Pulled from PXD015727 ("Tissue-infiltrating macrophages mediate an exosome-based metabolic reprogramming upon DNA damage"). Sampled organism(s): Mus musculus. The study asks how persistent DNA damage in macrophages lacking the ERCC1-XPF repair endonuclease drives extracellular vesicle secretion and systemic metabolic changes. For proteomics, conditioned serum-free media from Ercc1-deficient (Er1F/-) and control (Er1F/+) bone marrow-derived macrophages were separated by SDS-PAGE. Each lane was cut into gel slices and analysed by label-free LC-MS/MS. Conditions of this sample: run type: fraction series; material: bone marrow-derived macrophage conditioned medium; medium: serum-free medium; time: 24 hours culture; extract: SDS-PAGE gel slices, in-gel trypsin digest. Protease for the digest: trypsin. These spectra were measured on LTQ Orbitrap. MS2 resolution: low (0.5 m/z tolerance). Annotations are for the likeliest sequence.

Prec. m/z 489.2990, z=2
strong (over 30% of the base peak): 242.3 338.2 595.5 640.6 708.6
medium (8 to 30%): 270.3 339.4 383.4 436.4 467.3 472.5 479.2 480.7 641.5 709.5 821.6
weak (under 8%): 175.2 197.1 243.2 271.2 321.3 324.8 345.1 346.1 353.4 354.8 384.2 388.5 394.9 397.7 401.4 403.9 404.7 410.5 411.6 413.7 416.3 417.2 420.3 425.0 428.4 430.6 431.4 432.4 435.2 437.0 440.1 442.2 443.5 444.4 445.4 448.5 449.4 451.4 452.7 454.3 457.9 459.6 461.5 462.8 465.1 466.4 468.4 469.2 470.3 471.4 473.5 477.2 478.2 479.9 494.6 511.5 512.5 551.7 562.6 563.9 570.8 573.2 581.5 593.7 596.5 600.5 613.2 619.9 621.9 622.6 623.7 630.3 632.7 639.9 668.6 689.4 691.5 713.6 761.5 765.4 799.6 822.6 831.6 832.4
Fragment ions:
y1 +R 175.2
y2 +Y 338.2
y3 +E 467.3
y4 +K 595.5
y5 +L 708.6
y6 +L 821.6
b2 +[+57.0215]-VL 270.3
b3 +L 383.4
b4 +K 511.5
b5 +E 640.6
b5-H2O 622.6
a2 242.3
parent-H2O++ 480.7
b3 M+1 384.2
y3 M+1 468.4
y4 M+1 596.5
b5-H2O M+1 623.7
b5 M+1 641.5
y5 M+1 709.5
y6 M+1 822.6
ID: [+57.0215]-VLLKEYR - 45%; [+57.0215]-VLIKEYR - 45%
These differ only by I and L, which have the same mass.